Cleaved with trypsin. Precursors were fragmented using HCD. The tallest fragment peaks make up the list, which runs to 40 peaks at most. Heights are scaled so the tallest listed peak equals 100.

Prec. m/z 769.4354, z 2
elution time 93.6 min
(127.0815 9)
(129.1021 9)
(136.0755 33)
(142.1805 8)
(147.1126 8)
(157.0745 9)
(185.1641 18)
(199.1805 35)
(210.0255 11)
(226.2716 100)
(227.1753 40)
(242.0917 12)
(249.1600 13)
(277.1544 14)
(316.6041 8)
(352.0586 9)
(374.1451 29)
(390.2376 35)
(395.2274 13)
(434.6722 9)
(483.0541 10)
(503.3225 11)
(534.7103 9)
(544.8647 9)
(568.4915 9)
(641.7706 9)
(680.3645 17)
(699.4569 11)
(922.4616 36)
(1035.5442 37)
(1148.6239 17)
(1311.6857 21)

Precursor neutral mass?
1536.856 Da [(m/z − 1.00728) × 2].

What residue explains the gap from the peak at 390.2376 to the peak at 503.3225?
The spacing of 113.0849 matches leucine or isoleucine (L/I), whose residue mass is 113.0841.

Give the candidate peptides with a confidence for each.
{"LLYLLNQGEVFTK": 0.99}

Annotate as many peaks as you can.
129.1021 y1-18, 136.0755 imm(Y), 147.1126 y1, 199.1805 a2, 227.1753 b2, 249.1600 LY-28 internal, 277.1544 LY internal, 390.2376 b3, 395.2274 y3, 503.3225 b4, 680.3645 y6, 922.4616 y8, 1035.5442 y9, 1148.6239 y10, 1311.6857 y11

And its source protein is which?
Coatomer subunit gamma (CHLRE_06g310750v5, A0A2K3DRN1, Chlamydomonas reinhardtii), residues 63 to 75.

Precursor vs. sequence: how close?
Taking 769.4349 as the calculated m/z, the error equals +0.7 ppm.

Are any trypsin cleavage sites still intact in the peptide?
It has none.

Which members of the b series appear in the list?
b2, b3 and b4.